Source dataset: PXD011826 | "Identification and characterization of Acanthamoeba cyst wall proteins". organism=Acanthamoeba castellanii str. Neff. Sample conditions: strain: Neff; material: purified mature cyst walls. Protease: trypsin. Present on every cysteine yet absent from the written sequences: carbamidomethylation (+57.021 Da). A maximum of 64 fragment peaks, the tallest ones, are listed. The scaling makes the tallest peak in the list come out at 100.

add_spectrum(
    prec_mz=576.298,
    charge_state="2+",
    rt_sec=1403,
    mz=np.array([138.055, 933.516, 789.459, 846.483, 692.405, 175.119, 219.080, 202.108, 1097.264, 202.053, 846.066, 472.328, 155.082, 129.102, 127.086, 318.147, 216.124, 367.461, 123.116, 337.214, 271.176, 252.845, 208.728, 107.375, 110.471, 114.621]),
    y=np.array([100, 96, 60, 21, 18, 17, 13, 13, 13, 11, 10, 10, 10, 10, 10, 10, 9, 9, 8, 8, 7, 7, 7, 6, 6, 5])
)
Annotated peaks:
b2-CH4SO	155.082
y1	175.119
b2	219.080
y2-NH3	271.176
int(PGY)	318.147
y4	472.328
y6	692.405
y7	789.459
y8	846.483
y9	933.516
Assignment: AM[+15.9949]SGPGYIALR
Certainty: 99%
Monoisotopic mass: 1150.5805 Da | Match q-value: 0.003 | From protein: Prohibitin (ACA1_291550, L8HJF7) | Taxon: Acanthamoeba castellanii | Precursor neutral mass: 1150.581 Da | Order not shown by the fragments: A1-M2, G6-Y7, I8-L10